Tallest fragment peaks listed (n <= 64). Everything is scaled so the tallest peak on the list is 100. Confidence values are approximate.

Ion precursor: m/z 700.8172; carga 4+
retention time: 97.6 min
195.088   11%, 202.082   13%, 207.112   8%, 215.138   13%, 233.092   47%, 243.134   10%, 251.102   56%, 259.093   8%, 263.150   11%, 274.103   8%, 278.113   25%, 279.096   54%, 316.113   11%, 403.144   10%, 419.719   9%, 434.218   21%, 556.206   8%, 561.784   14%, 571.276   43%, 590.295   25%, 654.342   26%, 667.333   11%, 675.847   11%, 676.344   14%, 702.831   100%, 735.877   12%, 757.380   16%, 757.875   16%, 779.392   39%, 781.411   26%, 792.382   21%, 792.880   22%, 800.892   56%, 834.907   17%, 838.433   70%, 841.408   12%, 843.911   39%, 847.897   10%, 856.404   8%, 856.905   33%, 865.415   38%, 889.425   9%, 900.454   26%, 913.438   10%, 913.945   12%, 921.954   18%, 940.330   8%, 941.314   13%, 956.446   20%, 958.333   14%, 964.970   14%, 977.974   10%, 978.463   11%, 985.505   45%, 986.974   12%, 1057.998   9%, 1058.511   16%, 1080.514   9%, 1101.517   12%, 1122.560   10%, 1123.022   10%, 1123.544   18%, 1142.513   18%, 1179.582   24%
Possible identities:
#1 [Carbamyl]-YDYNSGEELESYKGHFGPIHC[Carbamidomethyl]VR | strong
Mods: carbamylation on the N-terminus and carbamidomethylation on C21; Elemental formula: C123H174N34O40S; Precursor mass error: +1.8 ppm; Matched intensity: 39%; Source protein: Serine-threonine kinase receptor-associated protein (STRAP, Q9Y3F4); Order not fixed by the main ion series: Y1-N4, G6-E7, P18-I19, C21-R23
Ion assignments:
- 274.10: int(SGE)
- 316.11: int(GEE)
- 403.14: int(SGEE)
- 419.72: y7²⁺
- 434.22: y3
- 561.78: y9²⁺
- 571.28: y4
- 590.30: y10²⁺
- 654.34: y11²⁺
- 667.33: y5-NH3
- 735.88: y12²⁺
- 779.39: y13²⁺
- 781.41: y6
- 834.91: y14-H2O²⁺
- 838.43: y7
- 843.91: y14²⁺
- 900.45: y15²⁺
- 964.97: y16²⁺
- 985.51: y8
- 1058.00: y18²⁺
- 1101.52: y19²⁺
- 1122.56: y9
- 1179.58: y10

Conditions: The sample was prepared from Homo sapiens. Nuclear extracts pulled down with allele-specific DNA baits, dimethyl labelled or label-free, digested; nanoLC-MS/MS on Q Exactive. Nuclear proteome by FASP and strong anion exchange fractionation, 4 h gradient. Conditions of this sample: strain: LoVo. The digesting enzyme was trypsin. Fragmented by HCD.